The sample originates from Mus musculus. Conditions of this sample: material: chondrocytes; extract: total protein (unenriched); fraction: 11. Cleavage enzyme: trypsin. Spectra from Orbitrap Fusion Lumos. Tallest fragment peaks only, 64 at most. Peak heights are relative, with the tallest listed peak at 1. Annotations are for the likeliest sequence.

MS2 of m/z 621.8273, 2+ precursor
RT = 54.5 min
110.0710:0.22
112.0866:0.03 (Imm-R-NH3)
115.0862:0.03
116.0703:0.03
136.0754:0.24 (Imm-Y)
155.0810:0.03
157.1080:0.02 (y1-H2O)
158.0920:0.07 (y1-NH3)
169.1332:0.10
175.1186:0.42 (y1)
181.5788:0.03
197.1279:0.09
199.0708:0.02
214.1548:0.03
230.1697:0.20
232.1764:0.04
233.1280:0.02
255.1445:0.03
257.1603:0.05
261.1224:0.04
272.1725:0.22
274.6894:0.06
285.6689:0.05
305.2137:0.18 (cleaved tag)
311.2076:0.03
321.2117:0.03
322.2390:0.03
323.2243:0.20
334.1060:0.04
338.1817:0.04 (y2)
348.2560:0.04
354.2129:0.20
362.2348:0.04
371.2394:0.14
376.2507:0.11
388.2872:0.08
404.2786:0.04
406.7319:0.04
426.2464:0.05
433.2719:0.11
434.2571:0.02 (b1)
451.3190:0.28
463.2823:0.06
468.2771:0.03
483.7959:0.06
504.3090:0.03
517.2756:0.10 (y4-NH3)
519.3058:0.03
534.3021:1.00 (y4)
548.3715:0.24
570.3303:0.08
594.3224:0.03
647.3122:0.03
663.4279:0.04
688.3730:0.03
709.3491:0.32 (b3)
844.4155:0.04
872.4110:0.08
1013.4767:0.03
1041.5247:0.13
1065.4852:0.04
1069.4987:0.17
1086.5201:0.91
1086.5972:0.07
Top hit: [TMTpro]-EM[Oxidation]QPVYR
ID confidence: 85%
Next best: none found
Formula: C48[13C]7H88N12[15N]2O16S; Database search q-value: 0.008; Source protein: Xyloside xylosyltransferase 1 (Xxylt1, Q3U4G3); Neutral mass: 1241.640 Da; Order not shown by the fragments: M2-Q3, P4-V5